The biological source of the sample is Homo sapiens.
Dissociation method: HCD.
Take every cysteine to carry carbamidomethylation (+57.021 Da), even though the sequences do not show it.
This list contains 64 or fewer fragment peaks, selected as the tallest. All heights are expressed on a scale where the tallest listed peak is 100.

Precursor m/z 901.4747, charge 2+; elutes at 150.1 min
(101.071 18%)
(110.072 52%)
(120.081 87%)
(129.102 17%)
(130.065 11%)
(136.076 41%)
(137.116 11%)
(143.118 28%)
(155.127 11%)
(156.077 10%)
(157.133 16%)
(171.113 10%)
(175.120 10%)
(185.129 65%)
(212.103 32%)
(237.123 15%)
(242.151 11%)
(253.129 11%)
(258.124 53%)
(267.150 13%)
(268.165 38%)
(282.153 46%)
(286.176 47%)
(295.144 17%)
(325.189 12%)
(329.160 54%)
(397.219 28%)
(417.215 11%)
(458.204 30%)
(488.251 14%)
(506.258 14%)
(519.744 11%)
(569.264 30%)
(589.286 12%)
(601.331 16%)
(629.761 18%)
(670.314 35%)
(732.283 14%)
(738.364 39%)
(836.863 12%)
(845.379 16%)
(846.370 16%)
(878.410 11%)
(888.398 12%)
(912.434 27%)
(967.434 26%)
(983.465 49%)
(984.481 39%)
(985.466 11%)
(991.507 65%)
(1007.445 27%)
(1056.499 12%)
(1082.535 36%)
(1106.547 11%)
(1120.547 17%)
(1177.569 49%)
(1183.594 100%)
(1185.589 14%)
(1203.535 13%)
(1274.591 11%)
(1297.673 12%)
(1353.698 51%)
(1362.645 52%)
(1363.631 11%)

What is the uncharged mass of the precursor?
The m/z less the proton mass (1.00728), all multiplied by 2, is 1800.935 Da.

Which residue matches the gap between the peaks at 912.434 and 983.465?
The spacing of 71.031 matches alanine (A), whose residue mass is 71.037.

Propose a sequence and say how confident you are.
1. LATYGITVAELTGDHQL: secure

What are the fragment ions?
- Q immonium, 101.071
- H immonium, 110.072
- Y immonium, 136.076
- a2+, 157.133
- b2+, 185.129
- y2-H2O+, 242.151
- b3-H2O+, 268.165
- b3+, 286.176
- y3+, 397.219
- b5-H2O+, 488.251
- b5+, 506.258
- y5+, 569.264
- b6-H2O+, 601.331
- y6+, 670.314
- y8+, 912.434
- y9+, 983.465
- y10+, 1082.535
- y11+, 1183.594
- y13+, 1353.698

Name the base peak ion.
The identity of the m/z 1183.594 peak is y11+: the last 11 residues (TVAELTGDHQL), charge 1+.